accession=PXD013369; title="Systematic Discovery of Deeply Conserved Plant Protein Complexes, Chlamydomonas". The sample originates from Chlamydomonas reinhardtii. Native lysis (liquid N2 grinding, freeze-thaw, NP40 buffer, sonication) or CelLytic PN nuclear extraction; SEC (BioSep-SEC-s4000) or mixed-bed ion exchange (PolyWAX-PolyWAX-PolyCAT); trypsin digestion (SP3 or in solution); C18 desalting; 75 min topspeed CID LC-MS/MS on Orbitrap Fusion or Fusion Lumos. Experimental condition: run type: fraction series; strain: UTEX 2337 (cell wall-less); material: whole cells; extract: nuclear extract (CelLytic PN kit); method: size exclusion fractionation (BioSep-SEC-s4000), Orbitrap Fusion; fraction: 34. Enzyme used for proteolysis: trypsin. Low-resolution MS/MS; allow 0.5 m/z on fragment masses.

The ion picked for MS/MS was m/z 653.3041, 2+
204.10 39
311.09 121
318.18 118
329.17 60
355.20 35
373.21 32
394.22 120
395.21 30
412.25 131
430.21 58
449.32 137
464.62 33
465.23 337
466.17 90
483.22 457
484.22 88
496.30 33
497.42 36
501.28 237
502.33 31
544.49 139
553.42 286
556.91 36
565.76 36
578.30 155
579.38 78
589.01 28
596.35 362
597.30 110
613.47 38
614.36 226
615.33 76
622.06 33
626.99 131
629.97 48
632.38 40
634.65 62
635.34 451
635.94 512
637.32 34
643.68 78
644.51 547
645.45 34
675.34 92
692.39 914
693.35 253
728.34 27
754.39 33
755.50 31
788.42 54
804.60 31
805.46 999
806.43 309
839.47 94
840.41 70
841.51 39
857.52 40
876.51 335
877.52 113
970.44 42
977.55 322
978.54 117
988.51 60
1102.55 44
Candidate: EAQTAINEMNGK [99%]
PTMs: none; Molecular formula: C52H88N16O21S; Bond coverage: 10 of 11; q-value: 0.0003; Species: Chlamydomonas reinhardtii; Measured neutral mass: 1304.594 Da
What each peak is:
  204.10 y2
  311.09 b3-H2O
  318.18 y3
  329.17 b3
  394.22 y7-H2O²⁺
  412.25 b4-H2O
  430.21 b4
  449.32 y4
  483.22 b5-H2O
  501.28 b5
  502.33 b5 iso1
  544.49 y10-H2O²⁺
  553.42 y10²⁺
  578.30 y5
  579.38 y5 iso1
  589.01 y11²⁺
  596.35 b6-H2O
  597.30 b6-H2O iso1
  614.36 b6
  615.33 b6 iso1
  644.51 parent-H2O²⁺
  675.34 y6-NH3
  692.39 y6
  693.35 y6 iso1
  728.34 b7
  788.42 y7-NH3
  805.46 y7
  806.43 y7 iso1
  839.47 b8-H2O
  857.52 b8
  876.51 y8
  877.52 y8 iso1
  970.44 b9-H2O
  977.55 y9
  978.54 y9 iso1
  988.51 b9
  1102.55 b10